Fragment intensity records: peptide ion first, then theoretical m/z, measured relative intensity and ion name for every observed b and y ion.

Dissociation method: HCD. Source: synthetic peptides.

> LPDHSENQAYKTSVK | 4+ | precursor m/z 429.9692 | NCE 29
<peaks>
moz:147.113 | y:39 | assignment:y1+
moz:211.144 | y:1 | assignment:b2+
moz:232.119 | y:1 | assignment:b4++
moz:246.181 | y:6 | assignment:y2+
moz:281.682 | y:1 | assignment:y5++
moz:333.213 | y:10 | assignment:y3+
moz:363.213 | y:8 | assignment:y6++
moz:398.732 | y:8 | assignment:y7++
moz:434.261 | y:34 | assignment:y4+
moz:461.207 | y:3 | assignment:b8++
moz:462.761 | y:3 | assignment:y8++
moz:464.569 | y:32 | assignment:y12+++
moz:491.232 | y:3 | assignment:b13+++
moz:502.911 | y:20 | assignment:y13+++
moz:519.783 | y:8 | assignment:y9++
moz:524.255 | y:4 | assignment:b14+++
moz:535.262 | y:100 | assignment:y14+++
moz:562.356 | y:26 | assignment:y5+
moz:584.304 | y:4 | assignment:y10++
moz:627.820 | y:27 | assignment:y11++
moz:679.305 | y:1 | assignment:b6+
moz:696.349 | y:35 | assignment:y12++
moz:725.419 | y:44 | assignment:y6+
moz:736.344 | y:3 | assignment:b13++
moz:753.863 | y:15 | assignment:y13++
moz:796.456 | y:28 | assignment:y7+
moz:924.515 | y:3 | assignment:y8+
moz:992.443 | y:2 | assignment:b9+
moz:1038.558 | y:2 | assignment:y9+
moz:1167.600 | y:2 | assignment:y10+
moz:1254.632 | y:3 | assignment:y11+
</peaks>

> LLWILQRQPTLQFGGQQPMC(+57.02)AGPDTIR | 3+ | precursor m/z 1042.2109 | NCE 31
<peaks>
moz:175.119 | y:8 | assignment:y1+
moz:227.175 | y:9 | assignment:b2+
moz:288.203 | y:2 | assignment:y2+
moz:389.251 | y:17 | assignment:y3+
moz:413.255 | y:29 | assignment:b3+
moz:445.213 | y:1 | assignment:y8++
moz:462.295 | y:1 | assignment:b7++
moz:504.278 | y:1 | assignment:y4+
moz:510.734 | y:1 | assignment:y9++
moz:526.339 | y:14 | assignment:b4+
moz:559.260 | y:20 | assignment:y10++
moz:601.330 | y:11 | assignment:y5+
moz:623.289 | y:1 | assignment:y11++
moz:625.374 | y:3 | assignment:b10++
moz:639.423 | y:4 | assignment:b5+
moz:658.352 | y:32 | assignment:y6+
moz:681.916 | y:1 | assignment:b11++
moz:729.389 | y:18 | assignment:y7+
moz:745.946 | y:2 | assignment:b12++
moz:767.481 | y:2 | assignment:b6+
moz:817.874 | y:1 | assignment:y15++
moz:819.480 | y:4 | assignment:b13++
moz:889.420 | y:19 | assignment:y8+
moz:923.583 | y:16 | assignment:b7+
moz:1004.560 | y:2 | assignment:b17++
moz:1020.460 | y:8 | assignment:y9+
moz:1037.496 | y:3 | assignment:y19++
moz:1051.641 | y:27 | assignment:b8+
moz:1117.513 | y:100 | assignment:y10+
moz:1179.576 | y:8 | assignment:y21++
moz:1243.605 | y:7 | assignment:y22++
moz:1245.571 | y:12 | assignment:y11+
moz:1249.742 | y:6 | assignment:b10+
moz:1300.147 | y:8 | assignment:y23++
moz:1356.689 | y:7 | assignment:y24++
moz:1362.826 | y:11 | assignment:b11+
moz:1373.630 | y:3 | assignment:y12+
moz:1430.651 | y:5 | assignment:y13+
moz:1449.729 | y:4 | assignment:y25++
moz:1487.673 | y:13 | assignment:y14+
moz:1490.884 | y:11 | assignment:b12+
moz:1634.741 | y:7 | assignment:y15+
moz:1637.953 | y:4 | assignment:b13+
moz:1694.974 | y:2 | assignment:b14+
moz:1751.995 | y:2 | assignment:b15+
moz:1762.800 | y:2 | assignment:y16+
moz:1880.054 | y:3 | assignment:b16+
</peaks>

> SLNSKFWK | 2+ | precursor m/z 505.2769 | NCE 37
<peaks>
moz:147.113 | y:56 | assignment:y1+
moz:201.123 | y:60 | assignment:b2+
moz:333.192 | y:68 | assignment:y2+
moz:402.198 | y:8 | assignment:b4+
moz:405.219 | y:17 | assignment:y6++
moz:461.761 | y:12 | assignment:y7++
moz:480.261 | y:83 | assignment:y3+
moz:608.355 | y:21 | assignment:y4+
moz:677.362 | y:23 | assignment:b6+
moz:695.388 | y:56 | assignment:y5+
moz:809.430 | y:100 | assignment:y6+
moz:922.515 | y:3 | assignment:y7+
</peaks>

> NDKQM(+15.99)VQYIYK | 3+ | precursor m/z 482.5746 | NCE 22
<peaks>
moz:147.113 | y:16 | assignment:y1+
moz:230.077 | y:14 | assignment:b2+
moz:293.665 | y:5 | assignment:y4++
moz:310.176 | y:33 | assignment:y2+
moz:317.137 | y:31 | assignment:b5++
moz:357.695 | y:8 | assignment:y5++
moz:366.671 | y:16 | assignment:b6++
moz:407.229 | y:5 | assignment:y6++
moz:423.260 | y:19 | assignment:y3+
moz:430.700 | y:15 | assignment:b7++
moz:480.747 | y:5 | assignment:y7++
moz:486.231 | y:8 | assignment:b4+
moz:512.232 | y:7 | assignment:b8++
moz:544.776 | y:16 | assignment:y8++
moz:568.774 | y:2 | assignment:b9++
moz:586.324 | y:100 | assignment:y4+
moz:608.823 | y:65 | assignment:y9++
moz:633.266 | y:26 | assignment:b5+
moz:666.337 | y:78 | assignment:y10++
moz:714.382 | y:77 | assignment:y5+
moz:732.334 | y:11 | assignment:b6+
moz:813.451 | y:18 | assignment:y6+
moz:860.393 | y:1 | assignment:b7+
moz:960.486 | y:4 | assignment:y7+
moz:1023.456 | y:2 | assignment:b8+
</peaks>

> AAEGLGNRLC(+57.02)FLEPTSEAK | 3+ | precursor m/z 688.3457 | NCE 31
<peaks>
moz:143.081 | y:44 | assignment:b2+
moz:147.113 | y:33 | assignment:y1+
moz:218.150 | y:16 | assignment:y2+
moz:272.124 | y:11 | assignment:b3+
moz:316.666 | y:13 | assignment:y6++
moz:329.146 | y:12 | assignment:b4+
moz:434.225 | y:9 | assignment:y4+
moz:535.272 | y:10 | assignment:y5+
moz:632.325 | y:88 | assignment:y6+
moz:761.368 | y:30 | assignment:y7+
moz:782.893 | y:11 | assignment:y13++
moz:811.404 | y:100 | assignment:y14++
moz:867.946 | y:27 | assignment:y15++
moz:874.452 | y:16 | assignment:y8+
moz:896.457 | y:92 | assignment:y16++
moz:960.978 | y:48 | assignment:y17++
moz:1021.520 | y:11 | assignment:y9+
moz:1189.578 | y:8 | assignment:b11+
</peaks>

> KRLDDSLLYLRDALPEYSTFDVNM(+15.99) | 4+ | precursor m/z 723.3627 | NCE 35
<peaks>
moz:166.053 | y:69 | assignment:y1+
moz:280.096 | y:51 | assignment:y2+
moz:285.203 | y:2 | assignment:b2+
moz:314.674 | y:1 | assignment:b5++
moz:379.165 | y:6 | assignment:y3+
moz:398.287 | y:1 | assignment:b3+
moz:414.732 | y:5 | assignment:b7++
moz:471.274 | y:4 | assignment:b8++
moz:494.192 | y:3 | assignment:y4+
moz:496.944 | y:2 | assignment:b12+++
moz:513.314 | y:7 | assignment:b4+
moz:520.623 | y:4 | assignment:b13+++
moz:552.806 | y:1 | assignment:b9++
moz:558.318 | y:2 | assignment:b14+++
moz:590.668 | y:1 | assignment:b15+++
moz:628.341 | y:12 | assignment:b5+
moz:633.683 | y:1 | assignment:b16+++
moz:641.260 | y:3 | assignment:y5+
moz:687.399 | y:2 | assignment:b11++
moz:715.373 | y:2 | assignment:b6+
moz:717.048 | y:1 | assignment:b18+++
moz:742.308 | y:1 | assignment:y6+
moz:744.912 | y:17 | assignment:b12++
moz:780.431 | y:30 | assignment:b13++
moz:828.457 | y:8 | assignment:b7+
moz:836.973 | y:100 | assignment:b14++
moz:885.499 | y:2 | assignment:b15++
moz:941.541 | y:3 | assignment:b8+
moz:950.020 | y:55 | assignment:b16++
moz:1031.552 | y:10 | assignment:b17++
moz:1075.068 | y:3 | assignment:b18++
moz:1104.605 | y:1 | assignment:b9+
moz:1125.592 | y:1 | assignment:b19++
moz:1256.640 | y:6 | assignment:b21++
</peaks>

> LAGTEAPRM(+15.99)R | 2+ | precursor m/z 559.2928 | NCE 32
<peaks>
moz:175.119 | y:74 | assignment:y1+
moz:185.128 | y:72 | assignment:b2+
moz:242.150 | y:25 | assignment:b3+
moz:322.154 | y:7 | assignment:y2+
moz:323.676 | y:100 | assignment:y5++
moz:343.198 | y:11 | assignment:b4+
moz:438.721 | y:11 | assignment:y7++
moz:467.232 | y:46 | assignment:y8++
moz:472.237 | y:22 | assignment:b9++
moz:472.240 | y:22 | assignment:b5+
moz:502.751 | y:42 | assignment:y9++
moz:575.308 | y:18 | assignment:y4+
moz:646.345 | y:11 | assignment:y5+
moz:796.431 | y:18 | assignment:b8+
moz:933.457 | y:8 | assignment:y8+
moz:943.467 | y:22 | assignment:b9+
</peaks>

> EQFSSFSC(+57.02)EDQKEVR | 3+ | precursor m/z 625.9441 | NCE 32
<peaks>
moz:175.119 | y:40 | assignment:y1+
moz:258.108 | y:12 | assignment:b2+
moz:274.187 | y:45 | assignment:y2+
moz:403.230 | y:10 | assignment:y3+
moz:532.245 | y:31 | assignment:y8++
moz:575.761 | y:93 | assignment:y9++
moz:649.296 | y:87 | assignment:y10++
moz:659.383 | y:23 | assignment:y5+
moz:692.812 | y:68 | assignment:y11++
moz:736.328 | y:100 | assignment:y12++
moz:774.410 | y:27 | assignment:y6+
moz:809.862 | y:81 | assignment:y13++
moz:903.453 | y:25 | assignment:y7+
moz:1063.484 | y:14 | assignment:y8+
moz:1150.516 | y:35 | assignment:y9+
</peaks>

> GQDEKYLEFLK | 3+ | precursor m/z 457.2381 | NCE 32
<peaks>
moz:147.113 | y:92 | assignment:y1+
moz:186.087 | y:53 | assignment:b2+
moz:204.136 | y:2 | assignment:y3++
moz:260.197 | y:55 | assignment:y2+
moz:301.114 | y:9 | assignment:b3+
moz:325.200 | y:3 | assignment:y5++
moz:407.265 | y:70 | assignment:y3+
moz:430.157 | y:2 | assignment:b4+
moz:470.779 | y:34 | assignment:y7++
moz:535.300 | y:18 | assignment:y8++
moz:536.308 | y:87 | assignment:y4+
moz:558.252 | y:3 | assignment:b5+
moz:592.814 | y:46 | assignment:y9++
moz:649.392 | y:72 | assignment:y5+
moz:721.315 | y:20 | assignment:b6+
moz:812.455 | y:100 | assignment:y6+
moz:834.399 | y:2 | assignment:b7+
moz:940.550 | y:22 | assignment:y7+
</peaks>

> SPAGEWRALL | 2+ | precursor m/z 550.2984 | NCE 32
<peaks>
moz:132.102 | y:7 | assignment:y1+
moz:185.092 | y:36 | assignment:b2+
moz:245.186 | y:3 | assignment:y2+
moz:256.129 | y:15 | assignment:b3+
moz:313.151 | y:4 | assignment:b4+
moz:392.690 | y:4 | assignment:b7++
moz:428.209 | y:8 | assignment:b8++
moz:442.193 | y:4 | assignment:b5+
moz:472.324 | y:6 | assignment:y4+
moz:484.751 | y:4 | assignment:b9++
moz:506.782 | y:41 | assignment:y9++
moz:658.404 | y:39 | assignment:y5+
moz:787.446 | y:13 | assignment:y6+
moz:844.468 | y:89 | assignment:y7+
moz:855.411 | y:7 | assignment:b8+
moz:915.505 | y:100 | assignment:y8+
moz:968.495 | y:4 | assignment:b9+
moz:1012.557 | y:5 | assignment:y9+
</peaks>